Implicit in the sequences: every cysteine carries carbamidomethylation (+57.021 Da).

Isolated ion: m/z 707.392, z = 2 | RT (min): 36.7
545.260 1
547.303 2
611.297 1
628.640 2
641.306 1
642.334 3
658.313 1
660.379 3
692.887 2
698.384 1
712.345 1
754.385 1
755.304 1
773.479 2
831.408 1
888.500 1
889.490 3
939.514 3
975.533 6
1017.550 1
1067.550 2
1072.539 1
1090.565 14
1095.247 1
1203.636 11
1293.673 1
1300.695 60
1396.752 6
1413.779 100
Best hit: LPIDSDLLAESLK, 99%
Molecular formula: C63H108N14O22 | Calculated mass: 1412.7763 Da | Matched intensity: 89% | Source protein: Uncharacterized protein (PDIGIT_LOCUS6640, A0A9W4UC34) | Location: 24-36 | Species: Periconia digitata | Order taken from the database: A9-E10, S11-K13
Matched peaks:
547.303: y(5)
641.306: b(6)
642.334: y(12)-NH3^2
660.379: y(6)
698.384: prec-H2O^2
754.385: b(7)
773.479: y(7)
888.500: y(8)
975.533: y(9)
1067.550: b(10)
1072.539: y(10)-H2O
1090.565: y(10)
1203.636: y(11)
1300.695: y(12)
1413.779: prec

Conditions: Sample source (organism): Periconia digitata. Sample details: strain: Y3 (CNCM I-4278); material: mycelium. Cleaved with trypsin. Instrument used: timsTOF Pro.